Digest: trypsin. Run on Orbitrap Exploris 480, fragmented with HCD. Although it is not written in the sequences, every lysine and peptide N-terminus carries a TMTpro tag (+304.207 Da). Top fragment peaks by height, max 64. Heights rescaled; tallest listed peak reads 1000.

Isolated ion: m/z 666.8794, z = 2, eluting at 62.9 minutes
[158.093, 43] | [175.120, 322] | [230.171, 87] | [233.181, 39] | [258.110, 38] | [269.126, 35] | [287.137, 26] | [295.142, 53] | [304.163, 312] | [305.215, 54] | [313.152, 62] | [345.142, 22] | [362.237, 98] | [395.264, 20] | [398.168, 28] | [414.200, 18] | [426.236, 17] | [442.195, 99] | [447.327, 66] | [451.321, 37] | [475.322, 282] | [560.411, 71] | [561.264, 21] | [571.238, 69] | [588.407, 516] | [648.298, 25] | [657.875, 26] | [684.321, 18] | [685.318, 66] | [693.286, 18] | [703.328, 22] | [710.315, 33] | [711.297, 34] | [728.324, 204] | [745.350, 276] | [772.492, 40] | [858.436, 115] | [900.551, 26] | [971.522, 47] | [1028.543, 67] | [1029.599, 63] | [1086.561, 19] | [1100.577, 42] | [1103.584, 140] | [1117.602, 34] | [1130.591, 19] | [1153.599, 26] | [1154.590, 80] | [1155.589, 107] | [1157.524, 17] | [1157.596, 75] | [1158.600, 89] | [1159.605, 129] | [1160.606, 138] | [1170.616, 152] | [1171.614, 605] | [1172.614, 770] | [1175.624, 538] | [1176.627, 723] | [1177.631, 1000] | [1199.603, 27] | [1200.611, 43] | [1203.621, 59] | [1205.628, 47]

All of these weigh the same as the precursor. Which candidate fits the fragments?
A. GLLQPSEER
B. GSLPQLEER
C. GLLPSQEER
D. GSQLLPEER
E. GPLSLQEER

C - GLLPSQEER. Totals of matched b and y ions: 10 for A, 6 for B, 13 for C, 6 for D and 8 for E.

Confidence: very high, 99%
Assignments: {"y1-NH3": 158.093, "y1": 175.120, "y2-NH3": 287.137, "internal PSQ-H2O": 295.142, "y2": 304.163, "cleaved tag": 305.215, "internal PSQ": 313.152, "internal SQE": 345.142, "b1": 362.237, "internal LPSQ": 426.236, "internal PSQE": 442.195, "a2": 447.327, "b2": 475.322, "a3": 560.411, "y4": 561.264, "internal PSQEE": 571.238, "b3": 588.407, "y5": 648.298, "precursor-H2O++": 657.875, "y6-NH3": 728.324, "y6": 745.350, "b5": 772.492, "y7": 858.436, "b6": 900.551, "y8": 971.522, "b7": 1029.599}